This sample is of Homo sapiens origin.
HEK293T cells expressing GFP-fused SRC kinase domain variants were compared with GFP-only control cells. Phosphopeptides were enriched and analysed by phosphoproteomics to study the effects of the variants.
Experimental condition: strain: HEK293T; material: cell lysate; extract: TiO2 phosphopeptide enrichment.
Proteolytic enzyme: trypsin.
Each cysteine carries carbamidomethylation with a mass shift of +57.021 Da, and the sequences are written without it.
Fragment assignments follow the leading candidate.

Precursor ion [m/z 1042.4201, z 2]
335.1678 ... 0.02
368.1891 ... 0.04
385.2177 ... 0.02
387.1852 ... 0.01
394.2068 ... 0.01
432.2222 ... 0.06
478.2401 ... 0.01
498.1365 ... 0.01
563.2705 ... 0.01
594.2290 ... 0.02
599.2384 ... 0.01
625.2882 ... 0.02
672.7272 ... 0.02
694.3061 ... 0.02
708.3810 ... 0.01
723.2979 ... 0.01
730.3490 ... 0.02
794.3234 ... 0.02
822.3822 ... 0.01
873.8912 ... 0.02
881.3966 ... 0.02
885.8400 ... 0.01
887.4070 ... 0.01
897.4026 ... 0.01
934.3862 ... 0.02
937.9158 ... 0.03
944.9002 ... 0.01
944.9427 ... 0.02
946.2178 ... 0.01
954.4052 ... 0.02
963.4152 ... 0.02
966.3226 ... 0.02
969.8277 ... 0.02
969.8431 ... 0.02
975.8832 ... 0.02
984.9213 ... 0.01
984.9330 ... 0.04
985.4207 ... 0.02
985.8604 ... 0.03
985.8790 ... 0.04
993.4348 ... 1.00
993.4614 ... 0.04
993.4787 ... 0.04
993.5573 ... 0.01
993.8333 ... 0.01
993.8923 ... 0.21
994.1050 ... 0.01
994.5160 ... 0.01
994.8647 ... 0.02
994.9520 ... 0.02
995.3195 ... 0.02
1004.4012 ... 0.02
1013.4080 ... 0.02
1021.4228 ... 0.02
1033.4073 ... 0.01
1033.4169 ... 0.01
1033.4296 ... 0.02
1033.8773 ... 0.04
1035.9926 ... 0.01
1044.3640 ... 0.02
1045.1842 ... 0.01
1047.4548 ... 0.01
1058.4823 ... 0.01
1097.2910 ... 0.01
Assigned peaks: 563.2705 = y(5), 873.8912 = y(15)^2, 937.9158 = y(16)^2, 594.2290 = b(4), 387.1852 = y(3)-18, 368.1891 = b(3)-98, 625.2882 = b(5)-98, 993.4348 = p-98^2, 1033.4169 = p-18^2, 385.2177 = internal QKQ
Potential peptides:
1) [Acetyl]-S[Phospho]QKQEEENPAEETGEEK - probable, 90%
Modifications: acetylation on the N-terminus and phosphorylation on S1; Formula: C80H127N22O41P; Monoisotopic mass: 2082.8267 Da; Error: -0.5 ppm; Backbone bonds with an ion: 4 of 16; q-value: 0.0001